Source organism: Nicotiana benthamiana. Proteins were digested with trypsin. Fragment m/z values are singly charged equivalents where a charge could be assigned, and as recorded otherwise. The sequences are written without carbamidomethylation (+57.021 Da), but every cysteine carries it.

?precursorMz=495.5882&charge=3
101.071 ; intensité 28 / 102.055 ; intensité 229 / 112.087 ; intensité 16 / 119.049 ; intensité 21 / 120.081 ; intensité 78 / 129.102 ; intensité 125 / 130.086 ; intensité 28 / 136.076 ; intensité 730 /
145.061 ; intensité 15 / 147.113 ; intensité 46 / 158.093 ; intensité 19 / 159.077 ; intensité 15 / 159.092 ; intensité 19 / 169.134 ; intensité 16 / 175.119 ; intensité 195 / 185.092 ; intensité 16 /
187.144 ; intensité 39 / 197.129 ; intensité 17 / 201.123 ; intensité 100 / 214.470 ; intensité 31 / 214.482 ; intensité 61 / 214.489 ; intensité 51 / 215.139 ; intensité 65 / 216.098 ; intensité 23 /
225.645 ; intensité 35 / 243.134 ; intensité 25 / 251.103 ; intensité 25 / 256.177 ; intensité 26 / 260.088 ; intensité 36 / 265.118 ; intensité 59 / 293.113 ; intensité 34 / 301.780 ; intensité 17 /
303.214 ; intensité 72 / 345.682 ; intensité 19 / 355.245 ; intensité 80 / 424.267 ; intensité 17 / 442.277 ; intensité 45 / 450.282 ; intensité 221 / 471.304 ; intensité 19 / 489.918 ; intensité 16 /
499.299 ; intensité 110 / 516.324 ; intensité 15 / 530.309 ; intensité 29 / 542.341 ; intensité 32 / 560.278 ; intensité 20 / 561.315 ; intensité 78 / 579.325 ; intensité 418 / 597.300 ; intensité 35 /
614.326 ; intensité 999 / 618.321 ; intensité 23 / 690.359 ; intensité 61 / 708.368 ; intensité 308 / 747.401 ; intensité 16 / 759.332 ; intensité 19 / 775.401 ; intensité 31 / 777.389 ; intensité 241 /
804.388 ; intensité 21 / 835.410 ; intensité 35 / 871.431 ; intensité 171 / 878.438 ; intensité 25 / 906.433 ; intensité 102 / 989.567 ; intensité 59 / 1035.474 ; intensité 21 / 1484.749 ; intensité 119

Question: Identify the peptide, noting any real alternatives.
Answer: RVVSGDYEEFKR - almost certain

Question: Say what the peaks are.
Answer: 614.326 [b6]; 136.076 [immonium Y]; 579.325 [y4]; 708.368 [y5]; 777.389 [b7]; 102.055 [immonium E]; 450.282 [y3]; 175.119 [y1]; 871.431 [y6]; 1484.749 [parent]; 499.299 [b5]; 906.433 [b8]; 355.245 [b3]; 561.315 [y4-H2O]; 120.081 [b2-NH3++]; 303.214 [y2]; 690.359 [y5-H2O]; 265.118 [int YE-CO]; 442.277 [b4]; 260.088 [int SGD]; 225.645 [y3++]; 597.300 [b6-NH3]; 293.113 [int YE]; 256.177 [b2]; 878.438 [a8]; 1035.474 [b9]; 471.304 [a5]; 345.682 [y5-H2O++]; 158.093 [y1-NH3]; 424.267 [b4-H2O]; 489.918 [parent-NH3+++]; 112.087 [immonium R-NH3]; 145.061 [int SG]

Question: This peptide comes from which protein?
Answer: Poly(U)-specific endoribonuclease-B (LOC104225777, A0A1U7WBC2, Nicotiana sylvestris), residues 271 to 282; the same sequence is also encoded elsewhere (other genes: 2).

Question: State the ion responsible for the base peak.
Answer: The m/z 614.326 peak is b6, meaning the first 6 residues (RVVSGD), charge 1+.

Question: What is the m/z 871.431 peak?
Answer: Ion y6 is the peak at m/z 871.431: the last 6 residues (YEEFKR), charge 1+.